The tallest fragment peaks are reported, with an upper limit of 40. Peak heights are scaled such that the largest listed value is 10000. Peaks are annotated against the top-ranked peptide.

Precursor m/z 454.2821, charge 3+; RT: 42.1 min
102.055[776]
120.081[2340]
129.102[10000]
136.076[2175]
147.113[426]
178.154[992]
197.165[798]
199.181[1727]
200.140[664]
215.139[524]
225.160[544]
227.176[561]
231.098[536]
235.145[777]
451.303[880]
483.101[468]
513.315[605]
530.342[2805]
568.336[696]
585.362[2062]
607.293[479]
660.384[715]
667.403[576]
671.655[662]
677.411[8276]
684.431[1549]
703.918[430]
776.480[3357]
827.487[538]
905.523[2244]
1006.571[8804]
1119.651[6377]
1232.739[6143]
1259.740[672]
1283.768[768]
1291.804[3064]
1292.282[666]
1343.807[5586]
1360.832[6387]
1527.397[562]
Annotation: 147.11 -> y1 +K, 530.34 -> y4 +VRQ, 677.41 -> y5 +F, 776.48 -> y6 +V, 905.52 -> y7 +E, 1006.57 -> y8 +T, 1119.65 -> y9 +I, 1232.74 -> y10 +L, 585.36 -> b5, 684.43 -> b6 +V, 129.10 -> y1-H2O, 513.32 -> y4-NH3, 660.38 -> y5-NH3, 225.16 -> b2-NH3, 568.34 -> b5-NH3, 667.40 -> b6-NH3, 1360.83 -> prec, 199.18 -> int LI-CO, 215.14 -> int IT, 227.18 -> int LI, 231.10 -> int TE, 102.06 -> Imm-E, 120.08 -> Imm-F
Proposed peptides:
- KLITEVFVRQK [0.99]
Error: +0.5 ppm
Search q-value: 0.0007
Precursor neutral mass: 1359.824 Da
Residues whose order the peaks leave open: V8-Q10

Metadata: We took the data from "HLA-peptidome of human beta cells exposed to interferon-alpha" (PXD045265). The sample originates from Homo sapiens. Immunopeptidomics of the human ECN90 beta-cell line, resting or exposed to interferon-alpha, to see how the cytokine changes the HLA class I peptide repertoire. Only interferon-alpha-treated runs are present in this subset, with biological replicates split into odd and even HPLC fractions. These are peptides measured without any protease digest. The peptides were measured on Q Exactive HF.